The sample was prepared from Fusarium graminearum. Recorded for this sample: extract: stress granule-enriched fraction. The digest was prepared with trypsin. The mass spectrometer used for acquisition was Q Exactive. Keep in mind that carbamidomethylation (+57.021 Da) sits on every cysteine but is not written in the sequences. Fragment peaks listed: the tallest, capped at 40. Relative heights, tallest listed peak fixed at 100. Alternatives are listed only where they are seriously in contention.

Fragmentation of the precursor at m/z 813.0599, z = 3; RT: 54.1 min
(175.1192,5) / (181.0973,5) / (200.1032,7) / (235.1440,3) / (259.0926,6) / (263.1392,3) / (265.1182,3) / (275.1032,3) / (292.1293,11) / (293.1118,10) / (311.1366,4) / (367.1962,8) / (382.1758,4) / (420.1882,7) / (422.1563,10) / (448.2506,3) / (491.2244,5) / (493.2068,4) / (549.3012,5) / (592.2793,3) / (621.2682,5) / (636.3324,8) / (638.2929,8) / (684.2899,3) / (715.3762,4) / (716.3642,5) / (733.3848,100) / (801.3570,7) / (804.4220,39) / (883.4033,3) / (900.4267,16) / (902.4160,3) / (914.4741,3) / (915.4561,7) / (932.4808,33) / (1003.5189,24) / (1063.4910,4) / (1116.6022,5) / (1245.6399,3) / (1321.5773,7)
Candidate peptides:
- YQQAFYVYEELAQAPSTSSVR (99%)
Formula: C110H161N27O36
Matched intensity: 96%
Protein: Coatomer subunit epsilon (FUG_LOCUS35120, A0A2H3FFK5)
Protein's organism: Gibberella zeae
Precursor neutral mass: 2436.158 Da
Order not shown by the fragments: Y1-Q2, S18-V20
Ion assignments: 733.3848 is y7; 804.4220 is y8; 932.4808 is y9; 1003.5189 is y10; 900.4267 is b7; 292.1293 is b2; 422.1563 is internal YEE; 293.1118 is internal YE; 636.3324 is y6; 367.1962 is y7(2+); 638.2929 is b5; 801.3570 is b6; 915.4561 is y9-NH3; 200.1032 is internal QA; 1321.5773 is b10; 420.1882 is b3; 259.0926 is internal EE; 1116.6022 is y11; 175.1192 is y1; 549.3012 is y5; 491.2244 is b4; 621.2682 is b5-NH3; 716.3642 is y7-NH3; 715.3762 is y7-H2O; 1063.4910 is b8; 311.1366 is internal FY; 382.1758 is internal AFY; 883.4033 is b7-NH3; 265.1182 is internal YE-CO; 275.1032 is b2-NH3; 1245.6399 is y12; 263.1392 is internal YV; 914.4741 is y9-H2O; 235.1440 is internal YV-CO; 448.2506 is y4